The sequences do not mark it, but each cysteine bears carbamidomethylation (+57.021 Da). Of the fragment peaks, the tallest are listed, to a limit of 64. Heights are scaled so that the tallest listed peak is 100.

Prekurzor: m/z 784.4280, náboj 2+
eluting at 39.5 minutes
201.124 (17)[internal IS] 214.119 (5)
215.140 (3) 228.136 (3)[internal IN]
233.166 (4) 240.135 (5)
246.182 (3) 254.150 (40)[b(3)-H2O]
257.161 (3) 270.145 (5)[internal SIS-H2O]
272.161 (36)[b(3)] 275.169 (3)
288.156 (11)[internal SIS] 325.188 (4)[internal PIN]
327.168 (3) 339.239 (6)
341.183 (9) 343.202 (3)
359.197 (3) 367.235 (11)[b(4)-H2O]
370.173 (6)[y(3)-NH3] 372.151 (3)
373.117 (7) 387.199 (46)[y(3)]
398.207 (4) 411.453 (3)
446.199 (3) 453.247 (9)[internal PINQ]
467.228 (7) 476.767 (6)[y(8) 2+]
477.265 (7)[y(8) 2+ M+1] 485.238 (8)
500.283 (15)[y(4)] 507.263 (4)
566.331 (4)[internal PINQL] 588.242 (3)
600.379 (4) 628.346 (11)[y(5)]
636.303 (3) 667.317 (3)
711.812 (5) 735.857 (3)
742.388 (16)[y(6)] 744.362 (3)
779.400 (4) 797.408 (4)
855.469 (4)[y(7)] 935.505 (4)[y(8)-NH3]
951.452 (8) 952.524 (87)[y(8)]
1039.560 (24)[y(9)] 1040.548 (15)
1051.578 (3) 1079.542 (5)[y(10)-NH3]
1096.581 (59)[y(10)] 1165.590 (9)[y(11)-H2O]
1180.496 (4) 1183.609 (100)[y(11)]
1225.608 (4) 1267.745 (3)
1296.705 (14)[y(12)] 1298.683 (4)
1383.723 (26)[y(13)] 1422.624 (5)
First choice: AISISGSPINQLPDR (firm, 99%)
Modifications: none | Chemical formula: C67H114N20O23 | Calculated monoisotopic mass: 1566.8366 Da | Mass error: +3.1 ppm | Bond coverage: 11 of 14 | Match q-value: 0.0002 | Protein: Carboxylic ester hydrolase (LOC113509382, A0ABM3MDG1) | Protein positions: 285-299 | Observed mass: 1566.841 Da | Residues the ladder does not order: A1-I2, P13-R15

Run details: The biological source of the sample is Galleria mellonella. Recorded for this sample: material: saliva; time: larva; medium: beeswax. Digestion enzyme: trypsin. Analysis was carried out on Q Exactive HF.